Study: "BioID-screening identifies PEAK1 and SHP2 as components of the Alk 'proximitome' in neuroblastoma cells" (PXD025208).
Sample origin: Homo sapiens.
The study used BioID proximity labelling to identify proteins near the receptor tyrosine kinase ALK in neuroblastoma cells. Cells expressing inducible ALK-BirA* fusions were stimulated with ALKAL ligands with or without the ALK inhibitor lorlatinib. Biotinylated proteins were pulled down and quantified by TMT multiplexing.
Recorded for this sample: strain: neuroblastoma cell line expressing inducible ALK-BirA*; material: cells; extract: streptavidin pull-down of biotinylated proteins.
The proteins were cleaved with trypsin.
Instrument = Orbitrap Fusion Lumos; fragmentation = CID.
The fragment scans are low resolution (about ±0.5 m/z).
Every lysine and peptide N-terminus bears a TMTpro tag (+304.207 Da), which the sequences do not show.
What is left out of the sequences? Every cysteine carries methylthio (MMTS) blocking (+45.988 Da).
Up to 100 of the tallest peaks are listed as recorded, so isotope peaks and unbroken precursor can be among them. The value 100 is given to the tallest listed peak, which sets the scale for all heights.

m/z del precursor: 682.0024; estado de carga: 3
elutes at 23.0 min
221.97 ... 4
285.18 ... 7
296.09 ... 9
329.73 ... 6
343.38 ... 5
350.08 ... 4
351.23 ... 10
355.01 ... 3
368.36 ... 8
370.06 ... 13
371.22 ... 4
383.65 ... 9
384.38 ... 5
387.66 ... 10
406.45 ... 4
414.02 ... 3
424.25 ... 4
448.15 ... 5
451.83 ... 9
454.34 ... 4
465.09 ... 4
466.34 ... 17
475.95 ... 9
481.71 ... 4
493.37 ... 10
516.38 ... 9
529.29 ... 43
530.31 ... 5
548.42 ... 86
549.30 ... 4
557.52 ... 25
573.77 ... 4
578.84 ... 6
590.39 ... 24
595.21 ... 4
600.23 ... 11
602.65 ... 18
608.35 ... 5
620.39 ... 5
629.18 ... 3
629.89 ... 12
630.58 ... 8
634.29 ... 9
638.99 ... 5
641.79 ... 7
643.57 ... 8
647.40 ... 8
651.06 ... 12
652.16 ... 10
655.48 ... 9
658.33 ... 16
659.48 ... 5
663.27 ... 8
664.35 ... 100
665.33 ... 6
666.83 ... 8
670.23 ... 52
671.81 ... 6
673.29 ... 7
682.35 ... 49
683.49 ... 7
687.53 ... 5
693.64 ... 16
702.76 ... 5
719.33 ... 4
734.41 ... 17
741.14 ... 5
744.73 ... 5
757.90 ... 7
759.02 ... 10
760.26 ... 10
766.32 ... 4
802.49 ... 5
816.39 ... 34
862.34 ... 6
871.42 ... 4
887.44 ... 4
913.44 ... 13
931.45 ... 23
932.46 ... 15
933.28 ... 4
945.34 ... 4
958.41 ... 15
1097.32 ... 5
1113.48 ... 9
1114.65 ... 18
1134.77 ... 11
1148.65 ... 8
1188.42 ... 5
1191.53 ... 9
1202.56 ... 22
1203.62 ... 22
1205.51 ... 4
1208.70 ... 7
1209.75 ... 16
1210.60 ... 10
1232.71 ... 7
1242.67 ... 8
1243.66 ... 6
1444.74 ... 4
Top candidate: SHATTEPEQTEPEQR, 99%
Modifications: only the fixed ones; Share of listed intensity explained: 29%; Cleavages seen: 8 of 14; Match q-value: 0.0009; Species: Homo sapiens; Precursor neutral mass: 2042.985 Da
Ions assigned:
285.18: y2-H2O+
329.73: y5++
351.23: b4++
466.34: b6++
529.29: y4+ or b2+
548.42: y9-H2O++
557.52: y9++
600.23: b3+
634.29: b9-H2O++
643.57: b9++
658.33: y5+
659.48: y5+ 13C
802.49: b5+
871.42: b13++
887.44: y7+
913.44: b6-H2O+
931.45: b6+
932.46: b6+ 13C
1113.48: y9+
1242.67: y10+
1243.66: y10+ 13C
1444.74: y12+